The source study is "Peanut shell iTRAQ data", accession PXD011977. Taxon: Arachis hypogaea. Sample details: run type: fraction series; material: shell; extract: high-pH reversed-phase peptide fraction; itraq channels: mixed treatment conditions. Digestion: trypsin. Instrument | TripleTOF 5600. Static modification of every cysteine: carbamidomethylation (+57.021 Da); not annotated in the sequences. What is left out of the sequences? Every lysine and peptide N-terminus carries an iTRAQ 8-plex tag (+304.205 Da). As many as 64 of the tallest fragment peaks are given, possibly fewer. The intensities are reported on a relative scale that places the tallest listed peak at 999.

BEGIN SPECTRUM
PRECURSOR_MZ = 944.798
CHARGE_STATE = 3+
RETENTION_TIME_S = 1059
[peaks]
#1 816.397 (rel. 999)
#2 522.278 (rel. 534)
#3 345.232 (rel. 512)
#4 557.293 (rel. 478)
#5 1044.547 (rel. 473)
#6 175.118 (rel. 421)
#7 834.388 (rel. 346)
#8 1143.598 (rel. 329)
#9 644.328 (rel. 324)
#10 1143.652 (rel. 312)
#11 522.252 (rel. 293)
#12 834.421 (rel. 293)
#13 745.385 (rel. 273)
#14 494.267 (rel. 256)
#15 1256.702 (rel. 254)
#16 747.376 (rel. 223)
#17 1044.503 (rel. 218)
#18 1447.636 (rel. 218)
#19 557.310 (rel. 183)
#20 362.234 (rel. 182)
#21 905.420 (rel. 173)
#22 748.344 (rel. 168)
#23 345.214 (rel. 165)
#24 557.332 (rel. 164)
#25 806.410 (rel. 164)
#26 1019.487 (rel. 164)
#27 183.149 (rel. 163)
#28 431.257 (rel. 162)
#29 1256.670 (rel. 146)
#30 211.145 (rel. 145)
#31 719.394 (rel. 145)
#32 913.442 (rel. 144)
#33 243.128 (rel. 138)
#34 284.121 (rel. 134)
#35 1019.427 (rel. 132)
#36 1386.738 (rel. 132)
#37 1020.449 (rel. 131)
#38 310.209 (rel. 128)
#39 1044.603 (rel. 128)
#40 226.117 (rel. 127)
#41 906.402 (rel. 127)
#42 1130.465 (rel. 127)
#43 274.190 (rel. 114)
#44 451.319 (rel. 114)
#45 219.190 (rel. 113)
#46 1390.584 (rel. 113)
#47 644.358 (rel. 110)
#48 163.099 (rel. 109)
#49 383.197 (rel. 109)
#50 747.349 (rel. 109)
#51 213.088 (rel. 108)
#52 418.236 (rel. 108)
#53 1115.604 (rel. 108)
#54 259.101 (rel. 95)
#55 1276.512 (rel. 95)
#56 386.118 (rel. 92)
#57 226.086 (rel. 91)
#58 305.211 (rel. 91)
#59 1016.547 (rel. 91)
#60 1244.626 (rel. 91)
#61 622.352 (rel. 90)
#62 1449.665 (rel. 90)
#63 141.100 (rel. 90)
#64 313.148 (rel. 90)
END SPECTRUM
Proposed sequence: GCPQSPLVIEGNEQNCTSPDAVR [confident]
Modifications: only the fixed ones
Theoretical neutral mass: 2831.3485 Da
Cleavages seen: 14 of 22
Fragment assignments:
816.397: b5-H2O
1044.547: b7
175.118: y1
1143.598: b8
644.328: y6
834.421: b5
745.385: y7
494.267: a2
1256.702: b9
747.376: b4
1447.636: y13
557.310: y5
362.234: b1
905.420: y8
806.410: a5
913.442: b6-H2O
274.190: y2
1390.584: y12
305.211: intact tag
1016.547: a7
622.352: internal PQSPLV